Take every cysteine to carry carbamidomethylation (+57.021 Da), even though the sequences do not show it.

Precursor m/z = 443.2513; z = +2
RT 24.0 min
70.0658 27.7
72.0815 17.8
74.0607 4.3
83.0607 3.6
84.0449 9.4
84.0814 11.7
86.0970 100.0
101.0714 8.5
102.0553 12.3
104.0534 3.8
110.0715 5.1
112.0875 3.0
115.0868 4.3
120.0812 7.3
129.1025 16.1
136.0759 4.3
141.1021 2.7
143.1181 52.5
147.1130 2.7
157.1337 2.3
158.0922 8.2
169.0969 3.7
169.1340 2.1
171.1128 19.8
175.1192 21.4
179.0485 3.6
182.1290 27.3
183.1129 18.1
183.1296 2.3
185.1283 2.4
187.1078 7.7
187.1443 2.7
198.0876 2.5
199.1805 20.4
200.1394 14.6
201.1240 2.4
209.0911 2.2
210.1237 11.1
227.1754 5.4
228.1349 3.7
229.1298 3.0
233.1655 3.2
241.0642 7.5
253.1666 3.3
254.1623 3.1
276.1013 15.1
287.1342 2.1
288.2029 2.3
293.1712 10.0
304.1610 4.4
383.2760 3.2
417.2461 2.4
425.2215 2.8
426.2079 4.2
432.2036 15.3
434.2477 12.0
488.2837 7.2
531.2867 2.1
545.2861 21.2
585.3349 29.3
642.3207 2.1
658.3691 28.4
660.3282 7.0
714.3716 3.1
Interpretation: QVLIRPC (85%) / GLEPALER as its M+1 isotope (10%)
Mods: only the fixed ones
Chemical formula: C38H68N12O10S
Theoretical neutral mass: 884.4902 Da
Mass error: -2.4 ppm
Explained intensity: 48%
Bonds covered: 5 of 6
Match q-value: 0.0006
Protein: Small ribosomal subunit protein uS8 (RPS15A, P62244)
Position in protein: 24-30
Taxon: Homo sapiens
Neutral mass: 884.488 Da
Termini: one end was not made by the enzyme
Peak assignments under the best match: 70.0658 is imm(P), 72.0815 is imm(V), 84.0449 is imm(Q-NH3), 86.0970 is imm(L/I), 101.0714 is a1, 112.0875 is imm(R-NH3), 179.0485 is y1, 199.1805 is int. LI-CO, 200.1394 is a2, 210.1237 is b2-H2O, 227.1754 is int. LI, 228.1349 is b2, 254.1623 is int. RP, 276.1013 is y2, 383.2760 is int. LIR, 432.2036 is y3, 434.2477 is precursor-H2O^2, 545.2861 is y4, 658.3691 is y5

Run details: The specimen is from Homo sapiens. Anti-Flag or IgG agarose pull-down from HSV-1-infected HEK293T expressing Flag-CAD; on-bead DTT/IAA reduction-alkylation, trypsin digestion, C18 desalting; C18 PepMap nanoLC, Q Exactive positive mode, top-14 DDA; Proteome Discoverer SEQUEST with Minora label-free quantification. Sample details: strain: HEK293T; material: cell lysate; genotype: overexpression of Flag-tagged CAD; treatment: HSV-1 infection. enzyme=trypsin. Note that the data were acquired on Q Exactive with HCD fragmentation.